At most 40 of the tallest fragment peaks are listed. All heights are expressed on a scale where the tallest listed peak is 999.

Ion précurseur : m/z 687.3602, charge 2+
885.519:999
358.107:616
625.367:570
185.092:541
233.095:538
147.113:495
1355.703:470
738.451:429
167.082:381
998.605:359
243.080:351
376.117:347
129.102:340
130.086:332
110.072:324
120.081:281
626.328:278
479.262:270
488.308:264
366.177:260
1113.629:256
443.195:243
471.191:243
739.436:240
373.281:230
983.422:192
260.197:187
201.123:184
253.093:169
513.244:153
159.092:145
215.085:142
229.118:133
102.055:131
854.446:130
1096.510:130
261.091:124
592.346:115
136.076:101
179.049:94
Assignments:
mz,ion
147.113,y1 +K
260.197,y2 +L
373.281,y3 +L
488.308,y4 +D
625.367,y5 +H
738.451,y6 +I
885.519,y7 +F
998.605,y8 +L
1113.629,y9 +D
261.091,b2 +EM
376.117,b3 +D
129.102,y1-18
130.086,y1-17
243.080,b2-18
358.107,b3-18
471.191,b4-18
983.422,b8-18
1096.510,b9-18
102.055,a1
233.095,a2
201.123,internal-DL-28
229.118,internal-DL
253.093,internal-HD
366.177,internal-IHD
479.262,internal-IHDL
513.244,internal-FIHD
110.072,imm. H
120.081,imm. F
Peptide call: EMDLFIHDLLK (almost certain, 99%)
Formula: C63H100N14O18S | Calculated mass: 1372.7061 Da | Error: -0.2 ppm | Share of listed intensity explained: 76% | Bonds covered: 9 of 10 | Source protein: EF-hand domain-containing protein (NEMVEDRAFT_v1g240187, A7RRJ7) | Residues: 32-42 | Measured neutral mass: 1372.706 Da

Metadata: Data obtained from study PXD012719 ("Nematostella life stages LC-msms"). Species: Nematostella vectensis. Peptides were generated by digestion with trypsin. Acquired on Q Exactive. Note that fragments of known charge are reported as if singly charged.